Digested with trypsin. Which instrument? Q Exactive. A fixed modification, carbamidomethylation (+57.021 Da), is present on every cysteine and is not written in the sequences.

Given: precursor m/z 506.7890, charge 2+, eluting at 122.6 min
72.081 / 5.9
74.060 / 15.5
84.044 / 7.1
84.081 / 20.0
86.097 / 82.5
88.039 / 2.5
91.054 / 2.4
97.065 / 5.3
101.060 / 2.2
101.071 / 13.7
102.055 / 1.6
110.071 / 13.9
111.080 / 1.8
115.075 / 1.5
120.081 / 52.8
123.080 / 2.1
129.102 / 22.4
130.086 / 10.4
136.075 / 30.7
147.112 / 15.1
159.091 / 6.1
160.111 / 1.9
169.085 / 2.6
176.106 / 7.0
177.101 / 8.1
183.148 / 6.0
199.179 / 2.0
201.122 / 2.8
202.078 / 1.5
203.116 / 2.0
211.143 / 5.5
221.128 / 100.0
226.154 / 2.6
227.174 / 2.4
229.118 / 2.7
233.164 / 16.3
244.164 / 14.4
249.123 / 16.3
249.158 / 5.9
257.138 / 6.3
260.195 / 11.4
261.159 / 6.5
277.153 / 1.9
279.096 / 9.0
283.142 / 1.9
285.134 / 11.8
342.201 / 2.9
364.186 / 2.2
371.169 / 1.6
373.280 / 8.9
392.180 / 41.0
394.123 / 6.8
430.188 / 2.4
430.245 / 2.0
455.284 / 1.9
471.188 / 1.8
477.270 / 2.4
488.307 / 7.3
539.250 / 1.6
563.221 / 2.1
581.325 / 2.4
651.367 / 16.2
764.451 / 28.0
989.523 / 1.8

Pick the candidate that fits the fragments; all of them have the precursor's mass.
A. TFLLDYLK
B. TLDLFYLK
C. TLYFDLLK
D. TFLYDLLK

Which one? D, TFLYDLLK. Count of matched b and y ions: 5 for A, 2 for B, 4 for C and 7 for D.

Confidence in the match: 99%
Annotation: 147.112 = y1, 260.195 = y2, 373.280 = y3, 488.307 = y4, 651.367 = y5, 764.451 = y6, 249.123 = b2, 129.102 = y1-H2O, 130.086 = y1-NH3, 74.060 = a1, 221.128 = a2, 199.179 = int(LL-CO), 201.122 = int(DL-CO), 227.174 = int(LL), 229.118 = int(DL), 233.164 = int(FL-CO), 249.158 = int(LY-CO), 261.159 = int(FL), 277.153 = int(LY), 279.096 = int(YD), 342.201 = int(DLL), 392.180 = int(LYD), 539.250 = int(FLYD), 84.081 = imm K-NH3, 86.097 = imm L/I, 88.039 = imm D, 120.081 = imm F, 136.075 = imm Y